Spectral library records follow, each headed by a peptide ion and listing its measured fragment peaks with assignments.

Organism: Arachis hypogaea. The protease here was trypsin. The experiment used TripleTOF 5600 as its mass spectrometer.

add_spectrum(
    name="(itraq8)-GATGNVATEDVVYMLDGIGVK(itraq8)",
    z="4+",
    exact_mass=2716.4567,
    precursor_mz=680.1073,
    masses=np.array([110.077, 136.080, 141.097, 145.104, 159.099, 163.110, 166.102, 175.126, 201.190, 203.184, 219.197, 221.203, 255.089, 259.097, 263.148, 267.127, 286.146, 305.211, 344.146, 344.201, 346.128, 362.226, 417.162, 418.300, 419.251, 425.223, 433.264, 451.317, 451.345, 455.194, 498.225, 516.231, 531.382, 534.311, 544.281, 550.392, 576.320, 591.331, 601.788, 602.276, 607.402, 610.801, 651.335, 660.336, 689.406, 705.369, 705.400, 706.355, 708.405, 776.461, 777.530, 802.486, 804.419, 804.447, 804.453, 805.471, 818.464, 875.463, 875.499, 876.486, 976.543, 1203.609, 1220.601, 1401.705]),
    heights=np.array([9, 20, 13, 14, 13, 14, 10, 12, 26, 13, 35, 10, 19, 19, 10, 23, 13, 15, 8, 9, 27, 8, 14, 9, 18, 10, 19, 67, 18, 8, 15, 11, 8, 19, 15, 12, 11, 22, 17, 8, 66, 11, 22, 11, 13, 100, 37, 10, 8, 12, 12, 14, 28, 20, 15, 11, 8, 19, 20, 11, 9, 11, 25, 9]),
    label=["", "", "", "", "", "", "", "", "", "", "", "", "", "", "", "", "", "tag ion", "int(EDV)", "", "", "", "int(ATED)", "", "", "", "b2", "y1", "", "", "", "", "", "b3", "", "y2", "", "b4", "", "", "y3", "", "", "", "", "", "", "", "", "", "", "", "", "", "b6", "", "", "", "b7", "", "b8", "", "b10", "b12-NH3"]
)
Certainty: 0.99

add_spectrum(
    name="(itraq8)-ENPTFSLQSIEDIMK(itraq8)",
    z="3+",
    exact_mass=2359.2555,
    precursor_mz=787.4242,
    masses=np.array([141.098, 143.103, 145.108, 147.109, 171.114, 173.129, 191.107, 198.087, 201.124, 201.184, 203.185, 205.189, 219.193, 221.194, 242.151, 255.085, 305.215, 358.160, 434.238, 434.252, 438.231, 451.290, 451.315, 451.339, 548.290, 548.322, 582.344, 582.360, 582.380, 646.342, 695.428, 695.453, 702.373, 728.366, 728.387, 728.390, 728.413, 746.395, 810.457, 810.492, 864.460, 893.444, 893.467, 893.486, 939.504, 939.540, 952.497, 962.444, 962.473, 962.479, 962.528, 963.510, 980.474, 980.487, 980.516, 1075.571, 1075.578, 1076.557, 1093.552, 1093.576, 1094.601, 1221.600, 1289.666, 1290.622]),
    heights=np.array([10, 13, 12, 13, 9, 31, 9, 13, 23, 48, 16, 13, 31, 10, 9, 8, 9, 10, 20, 42, 12, 10, 69, 12, 100, 20, 51, 50, 15, 8, 14, 13, 9, 14, 21, 10, 8, 37, 22, 10, 8, 11, 39, 8, 22, 10, 9, 10, 13, 53, 12, 13, 38, 11, 31, 9, 9, 8, 12, 10, 10, 10, 12, 13]),
    label=["", "", "", "", "", "", "", "", "int(SL)", "", "", "", "", "", "int(LQ)", "", "", "int(IED)", "", "b1", "", "", "y1", "", "b2", "", "", "y2", "", "", "", "y3", "", "", "b4-H2O", "", "", "b4", "y4", "", "", "", "b5", "", "y5", "", "a6", "", "", "b6-H2O", "", "", "", "b6", "", "b7-H2O", "", "b7-NH3", "", "b7", "", "", "", ""]
)
Certainty: 0.99